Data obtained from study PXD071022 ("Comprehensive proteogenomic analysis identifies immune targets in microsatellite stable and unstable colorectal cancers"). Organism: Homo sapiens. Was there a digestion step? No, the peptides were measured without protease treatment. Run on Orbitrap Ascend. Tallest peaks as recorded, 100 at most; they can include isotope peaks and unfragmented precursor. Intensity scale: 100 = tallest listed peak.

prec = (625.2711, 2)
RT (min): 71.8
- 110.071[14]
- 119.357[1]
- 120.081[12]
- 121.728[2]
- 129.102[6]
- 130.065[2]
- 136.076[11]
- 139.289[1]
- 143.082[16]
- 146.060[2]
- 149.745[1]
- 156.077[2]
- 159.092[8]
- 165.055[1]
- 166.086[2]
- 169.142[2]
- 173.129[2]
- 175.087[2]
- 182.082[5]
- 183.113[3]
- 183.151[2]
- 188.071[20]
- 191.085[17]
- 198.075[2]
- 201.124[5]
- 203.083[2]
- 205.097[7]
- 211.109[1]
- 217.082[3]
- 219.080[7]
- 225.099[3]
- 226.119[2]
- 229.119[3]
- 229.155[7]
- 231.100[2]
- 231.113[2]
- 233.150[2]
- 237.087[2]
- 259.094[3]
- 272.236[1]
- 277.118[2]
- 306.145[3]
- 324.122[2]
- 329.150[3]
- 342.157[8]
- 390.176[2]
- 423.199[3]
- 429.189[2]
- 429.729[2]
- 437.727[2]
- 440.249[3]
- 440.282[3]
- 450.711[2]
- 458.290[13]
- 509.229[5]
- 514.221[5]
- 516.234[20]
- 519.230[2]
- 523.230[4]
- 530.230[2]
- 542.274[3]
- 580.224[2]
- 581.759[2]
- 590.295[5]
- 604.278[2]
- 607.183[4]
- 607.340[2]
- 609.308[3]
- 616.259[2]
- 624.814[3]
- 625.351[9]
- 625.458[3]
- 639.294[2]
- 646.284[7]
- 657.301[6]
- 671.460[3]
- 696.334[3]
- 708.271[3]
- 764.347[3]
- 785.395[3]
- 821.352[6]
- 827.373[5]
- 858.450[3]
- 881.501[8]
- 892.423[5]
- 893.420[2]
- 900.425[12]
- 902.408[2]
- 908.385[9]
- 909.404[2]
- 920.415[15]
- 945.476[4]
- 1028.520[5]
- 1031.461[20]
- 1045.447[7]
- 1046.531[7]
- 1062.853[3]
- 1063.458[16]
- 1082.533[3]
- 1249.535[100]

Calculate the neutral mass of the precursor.
The value is 1248.528 Da, the product of (m/z − 1.00728) and 2.

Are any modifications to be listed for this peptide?
No, none to report.

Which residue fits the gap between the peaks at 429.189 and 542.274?
Measured gap 113.085 versus residue mass 113.084: a match to leucine or isoleucine (L/I).

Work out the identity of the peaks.
* 110.071 = imm(H)
* 159.092 = imm(W)
* 191.085 = a(2)
* 205.097 = y(1)
* 219.080 = b(2)
* 329.150 = y(5)^2
* 342.157 = y(2)
* 429.189 = y(3)
* 450.711 = y(7)^2
* 514.221 = b(9)-H2O^2
* 516.234 = y(8)^2
* 523.230 = b(9)^2
* 542.274 = y(4)
* 581.759 = y(9)^2
* 616.259 = precursor-H2O^2
* 639.294 = y(5)-H2O
* 657.301 = y(5)
* 708.271 = b(6)
* 785.395 = y(6)
* 821.352 = b(7)
* 900.425 = y(7)
* 908.385 = b(8)
* 1031.461 = y(8)
* 1045.447 = b(9)
* 1249.535 = precursor

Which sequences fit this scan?
* SMMDKDLSHW | confident
Probably mixed in: APQERLYSTW, charge 2, m/z 625.81; its peaks: y(2) 306.145, b(7) 858.450, b(8) 945.476, b(9) 1046.531, y(8) 1082.533